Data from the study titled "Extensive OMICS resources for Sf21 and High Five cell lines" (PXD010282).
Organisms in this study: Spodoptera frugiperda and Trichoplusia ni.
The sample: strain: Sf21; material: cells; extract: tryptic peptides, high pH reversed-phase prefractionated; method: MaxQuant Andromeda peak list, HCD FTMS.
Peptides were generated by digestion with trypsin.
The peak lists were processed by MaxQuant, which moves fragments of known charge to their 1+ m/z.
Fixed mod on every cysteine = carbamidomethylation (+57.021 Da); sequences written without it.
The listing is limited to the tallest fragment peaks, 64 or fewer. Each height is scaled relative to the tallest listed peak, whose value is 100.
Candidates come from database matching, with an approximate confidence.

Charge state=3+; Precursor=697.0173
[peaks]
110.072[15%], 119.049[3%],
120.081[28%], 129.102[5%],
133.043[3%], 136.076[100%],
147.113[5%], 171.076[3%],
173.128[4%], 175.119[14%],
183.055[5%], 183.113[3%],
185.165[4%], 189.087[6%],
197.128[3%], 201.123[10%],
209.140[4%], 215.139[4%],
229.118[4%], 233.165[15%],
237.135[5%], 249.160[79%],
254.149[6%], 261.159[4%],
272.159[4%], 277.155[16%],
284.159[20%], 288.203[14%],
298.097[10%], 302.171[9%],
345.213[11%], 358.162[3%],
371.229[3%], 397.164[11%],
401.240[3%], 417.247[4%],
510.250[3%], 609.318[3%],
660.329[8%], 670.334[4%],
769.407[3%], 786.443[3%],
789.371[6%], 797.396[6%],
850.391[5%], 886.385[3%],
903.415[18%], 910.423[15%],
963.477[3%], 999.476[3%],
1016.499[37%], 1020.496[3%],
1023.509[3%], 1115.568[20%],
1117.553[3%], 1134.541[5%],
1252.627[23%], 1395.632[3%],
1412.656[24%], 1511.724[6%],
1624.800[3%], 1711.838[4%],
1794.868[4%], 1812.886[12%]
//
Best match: YITSLVCHVLNENEEIR
Confidence: 99%
Next best: none
Modified residues: only the fixed ones
Elemental formula: C90H145N25O30S
Calculated monoisotopic mass: 2088.0310 Da
Precursor mass error: -0.4 ppm
Share of listed intensity explained: 77%
Backbone bonds with an ion: 14 of 16
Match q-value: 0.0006
Residues the ladder does not order: Y1-I2, N13-E14
What each peak is:
136.076 → Y immonium
249.160 → a2
1016.499 → y8
1412.656 → y11
1252.627 → y10
284.159 → int ITS-18
1115.568 → y9
903.415 → y7
277.155 → b2
110.072 → H immonium
288.203 → y2
175.119 → y1
1812.886 → y15
397.164 → int VCH
201.123 → int SL
298.097 → int CH
302.171 → int ITS
660.329 → y5
1511.724 → y12
189.087 → int TS
789.371 → y6
237.135 → int HV
209.140 → int HV-28
215.139 → int IT
1711.838 → y14
417.247 → y3
173.128 → int SL-28
1794.868 → y15-18
1624.800 → y13
183.113 → int SL-18
886.385 → y7-17
401.240 → int TSLV
133.043 → C(cam) immonium
510.250 → int LVCH
197.128 → int IT-18
999.476 → y8-17
171.076 → int TS-18
1395.632 → y11-17